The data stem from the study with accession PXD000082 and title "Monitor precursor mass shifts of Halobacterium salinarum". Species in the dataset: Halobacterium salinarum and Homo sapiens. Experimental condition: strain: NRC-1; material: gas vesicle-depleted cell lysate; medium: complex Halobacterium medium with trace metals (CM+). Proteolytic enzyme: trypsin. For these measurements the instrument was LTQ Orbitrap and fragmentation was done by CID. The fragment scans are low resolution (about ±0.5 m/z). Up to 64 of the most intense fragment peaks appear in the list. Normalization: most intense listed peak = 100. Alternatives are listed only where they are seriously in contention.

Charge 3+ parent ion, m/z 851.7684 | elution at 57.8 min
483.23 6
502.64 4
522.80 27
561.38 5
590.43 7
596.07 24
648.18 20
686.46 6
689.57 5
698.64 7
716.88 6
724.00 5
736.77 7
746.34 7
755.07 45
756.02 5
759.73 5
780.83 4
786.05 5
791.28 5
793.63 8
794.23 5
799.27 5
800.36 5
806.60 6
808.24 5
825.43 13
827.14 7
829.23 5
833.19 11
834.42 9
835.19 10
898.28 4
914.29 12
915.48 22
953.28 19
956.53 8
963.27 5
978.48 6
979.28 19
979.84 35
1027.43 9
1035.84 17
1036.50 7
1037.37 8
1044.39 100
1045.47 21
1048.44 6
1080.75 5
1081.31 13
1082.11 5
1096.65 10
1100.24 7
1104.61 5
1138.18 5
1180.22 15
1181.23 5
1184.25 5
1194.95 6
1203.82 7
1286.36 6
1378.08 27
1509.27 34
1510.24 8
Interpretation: [Gln->pyro-Glu]-QLEELQDEIVSEIPADISVTDVK
Probability correct: 99%
Molecular formula: C111H181N25O43; Monoisotopic mass: 2552.2745 Da; Bond coverage: 10 of 22; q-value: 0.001; From protein: Transcription termination factor FttA (epf2, Q9HS54); Taxon: Halobacterium salinarum; Order not fixed by the main ion series: Q1-E4, D7-E8, V10-S11, P14-I17, S18-T20, D21-K23
Identified fragments:
  648.18 y6
  1044.39 y10
  522.80 y10^2+
  1286.36 y12
  736.77 y14^2+
  793.63 y15^2+
  915.48 y17^2+
  979.84 y18^2+
  1035.84 y19^2+
  596.07 b5
  1081.31 b9
  698.64 b12^2+
  755.07 b13^2+
  953.28 b17^2+
  1096.65 b20^2+
  1037.37 b19-H2O^2+
  1194.95 b22-H2O^2+
  1045.47 y10 isotope